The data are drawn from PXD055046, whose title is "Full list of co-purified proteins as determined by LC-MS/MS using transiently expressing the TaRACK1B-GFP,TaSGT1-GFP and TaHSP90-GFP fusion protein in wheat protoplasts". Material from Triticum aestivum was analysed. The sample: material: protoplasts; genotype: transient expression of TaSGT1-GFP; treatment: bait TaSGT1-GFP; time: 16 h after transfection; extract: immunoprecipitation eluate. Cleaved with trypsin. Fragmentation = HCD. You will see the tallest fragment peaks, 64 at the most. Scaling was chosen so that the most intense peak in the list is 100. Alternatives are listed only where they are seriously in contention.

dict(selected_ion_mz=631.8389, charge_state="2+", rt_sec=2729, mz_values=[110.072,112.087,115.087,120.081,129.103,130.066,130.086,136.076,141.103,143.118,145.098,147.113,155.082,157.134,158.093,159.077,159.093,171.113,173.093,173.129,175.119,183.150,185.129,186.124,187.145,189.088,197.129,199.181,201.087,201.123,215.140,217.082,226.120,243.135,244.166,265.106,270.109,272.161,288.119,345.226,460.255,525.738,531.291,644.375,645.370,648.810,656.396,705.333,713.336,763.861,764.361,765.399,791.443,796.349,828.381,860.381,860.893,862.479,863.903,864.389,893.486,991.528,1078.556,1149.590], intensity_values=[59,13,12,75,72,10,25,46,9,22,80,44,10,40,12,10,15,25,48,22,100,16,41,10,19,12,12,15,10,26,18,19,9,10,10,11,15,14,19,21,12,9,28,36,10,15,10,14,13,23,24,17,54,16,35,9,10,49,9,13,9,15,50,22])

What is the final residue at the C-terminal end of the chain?
Arginine, symbol R.

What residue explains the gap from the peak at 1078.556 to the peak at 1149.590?
A residue mass of 71.037, that of alanine (A), matches the observed gap of 71.034.

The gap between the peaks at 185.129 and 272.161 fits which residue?
gap=87.032; residue=serine (S); residue mass=87.032

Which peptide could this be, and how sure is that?
IASEAFLADVAR
Probability correct: 99%
Also possible: nothing close

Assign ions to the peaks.
* 112.09 = R-NH3 immonium
* 120.08 = F immonium
* 157.13 = a2
* 158.09 = y1-NH3
* 175.12 = y1
* 185.13 = b2
* 244.17 = a3
* 270.11 = int. ASE-H2O
* 272.16 = b3
* 288.12 = int. ASE
* 345.23 = y3
* 460.26 = y4
* 531.29 = y5
* 644.38 = y6
* 791.44 = y7
* 862.48 = y8
* 991.53 = y9
* 1078.56 = y10
* 1149.59 = y11

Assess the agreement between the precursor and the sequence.
That is an error of -2.7 ppm, since the calculated m/z is 631.8406.

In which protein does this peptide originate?
mitogen-activated protein kinase kinase (CFC21_089663, A0A9R1IM88), residues 187 to 198.

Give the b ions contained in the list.
b2 and b3.

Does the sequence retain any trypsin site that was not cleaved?
Missed sites: 0.